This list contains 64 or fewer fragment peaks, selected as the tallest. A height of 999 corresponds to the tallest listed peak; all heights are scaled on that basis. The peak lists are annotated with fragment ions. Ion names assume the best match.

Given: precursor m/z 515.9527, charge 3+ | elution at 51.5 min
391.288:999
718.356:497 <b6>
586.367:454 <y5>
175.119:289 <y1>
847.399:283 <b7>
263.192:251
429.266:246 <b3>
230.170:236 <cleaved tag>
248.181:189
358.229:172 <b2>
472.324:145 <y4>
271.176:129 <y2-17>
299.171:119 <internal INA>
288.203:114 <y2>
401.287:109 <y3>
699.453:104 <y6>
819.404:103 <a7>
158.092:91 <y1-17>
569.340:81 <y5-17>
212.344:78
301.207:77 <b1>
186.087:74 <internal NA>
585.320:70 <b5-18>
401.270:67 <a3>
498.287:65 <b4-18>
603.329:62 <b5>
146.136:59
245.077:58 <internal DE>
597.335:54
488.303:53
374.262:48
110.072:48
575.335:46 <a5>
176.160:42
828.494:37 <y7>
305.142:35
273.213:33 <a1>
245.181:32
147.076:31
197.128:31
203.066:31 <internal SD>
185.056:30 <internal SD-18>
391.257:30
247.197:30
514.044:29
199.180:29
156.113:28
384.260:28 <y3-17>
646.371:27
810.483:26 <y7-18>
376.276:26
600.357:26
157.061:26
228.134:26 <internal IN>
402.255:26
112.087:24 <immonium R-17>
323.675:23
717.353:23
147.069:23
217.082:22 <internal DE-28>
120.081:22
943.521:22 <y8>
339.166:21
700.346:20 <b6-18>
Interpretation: (tmt)-AGASSDEINAIIR [near certain, 99%]
Modified residues: a TMT 6/10/11-plex tag on the N-terminus | Calculated mass: 1544.8361 Da | Intensity explained: 63% | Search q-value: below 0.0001

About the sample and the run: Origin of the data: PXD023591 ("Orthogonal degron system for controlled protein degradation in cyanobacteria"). The sample was prepared from Synechococcus elongatus PCC 7942 = FACHB-805. Conditions of this sample: strain: PCC 7942; method: TMT labelling, nanoLC-MS/MS Q Exactive HF-X, HCD DDA; mixed conditions: uninduced, 2 h induced, 4 h induced degron system (3 replicates each). enzyme=trypsin.